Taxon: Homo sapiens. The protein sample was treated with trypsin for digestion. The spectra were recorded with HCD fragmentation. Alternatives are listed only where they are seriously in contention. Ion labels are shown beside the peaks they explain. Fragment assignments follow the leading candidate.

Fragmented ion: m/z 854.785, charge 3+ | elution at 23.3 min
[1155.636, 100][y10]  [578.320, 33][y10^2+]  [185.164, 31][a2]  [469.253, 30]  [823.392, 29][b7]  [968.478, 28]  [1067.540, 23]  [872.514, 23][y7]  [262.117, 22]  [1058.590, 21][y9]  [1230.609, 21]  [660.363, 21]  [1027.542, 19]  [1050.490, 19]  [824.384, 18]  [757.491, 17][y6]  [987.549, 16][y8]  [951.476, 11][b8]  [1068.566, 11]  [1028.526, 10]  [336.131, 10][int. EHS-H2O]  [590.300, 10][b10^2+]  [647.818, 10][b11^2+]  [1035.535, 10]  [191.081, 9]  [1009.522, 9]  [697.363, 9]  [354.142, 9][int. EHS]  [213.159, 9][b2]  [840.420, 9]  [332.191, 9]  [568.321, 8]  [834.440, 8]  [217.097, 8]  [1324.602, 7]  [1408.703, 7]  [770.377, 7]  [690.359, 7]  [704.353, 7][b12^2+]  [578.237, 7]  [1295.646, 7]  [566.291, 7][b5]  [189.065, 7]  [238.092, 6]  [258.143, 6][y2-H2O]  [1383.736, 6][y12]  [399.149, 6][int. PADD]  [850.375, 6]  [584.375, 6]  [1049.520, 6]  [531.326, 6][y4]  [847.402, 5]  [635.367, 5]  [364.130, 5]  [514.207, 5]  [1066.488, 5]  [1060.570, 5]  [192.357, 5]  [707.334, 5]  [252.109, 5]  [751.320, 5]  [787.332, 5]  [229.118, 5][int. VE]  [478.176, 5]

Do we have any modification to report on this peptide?
No, there is none to report.

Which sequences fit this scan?
LVEHSEQKVEDLPADDILRVEK (very strong, 99%)

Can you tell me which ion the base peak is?
That peak, m/z 1155.636, is y10: the last 10 residues (PADDILRVEK), charge 1+.

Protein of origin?
Dysferlin (DYSF, O75923), residues 564 to 585.